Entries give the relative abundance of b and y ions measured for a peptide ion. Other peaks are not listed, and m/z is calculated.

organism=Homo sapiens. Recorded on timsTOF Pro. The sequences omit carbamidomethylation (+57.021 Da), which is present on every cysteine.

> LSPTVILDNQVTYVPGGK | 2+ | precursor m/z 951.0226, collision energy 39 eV
261.156[35] (y3)
298.176[50] (b3)
358.208[100] (y4)
399.224[29] (b4)
457.277[58] (y5)
498.292[26] (b5)
611.376[64] (b6)
620.340[63] (y6)
721.388[50] (y7)
724.460[7] (b7)
820.456[7] (y8)
839.487[15] (b8)
948.515[7] (y9)
953.530[29] (b9)
1062.558[34] (y10)
1081.589[32] (b10)
1177.585[27] (y11)
1180.657[15] (b11)
1290.669[38] (y12)
1403.753[44] (y13)
1444.768[21] (b13)
1502.821[15] (y14)
1543.837[13] (b14)
1697.911[36] (b16)

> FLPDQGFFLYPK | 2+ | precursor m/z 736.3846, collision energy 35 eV
261.160[15] (b2)
407.229[100] (y3)
520.313[34] (y4)
871.471[15] (y7)
999.530[50] (y8)
1114.557[65] (y9)
1211.609[65] (y10)

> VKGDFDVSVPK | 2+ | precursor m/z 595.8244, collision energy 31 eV
244.166[70] (y2)
285.192[42] (b3)
343.234[42] (y3)
400.219[82] (b4)
430.266[82] (y4)
529.334[10] (y5)
547.287[57] (b5)
662.314[100] (b6)
761.383[27] (b7)
791.430[62] (y7)
848.415[73] (b8)
906.457[12] (y8)
947.483[84] (b9)
963.478[84] (y9)
1091.573[11] (y10)

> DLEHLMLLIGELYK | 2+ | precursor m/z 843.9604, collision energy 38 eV
423.260[13] (y3)
495.220[43] (b4)
552.303[50] (y4)
608.304[14] (b5)
722.408[100] (y6)
739.344[64] (b6)
948.576[29] (y8)
1079.617[25] (y9)
1192.701[12] (y10)
1264.661[26] (b11)
1377.745[37] (b12)

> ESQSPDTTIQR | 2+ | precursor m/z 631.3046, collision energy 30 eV
303.178[41] (y2)
345.140[32] (b3)
416.262[36] (y3)
432.173[29] (b4)
517.309[36] (y4)
529.225[30] (b5)
618.357[14] (y5)
644.252[20] (b6)
733.384[9] (y6)
830.437[100] (y7)
917.469[56] (y8)
1045.527[14] (y9)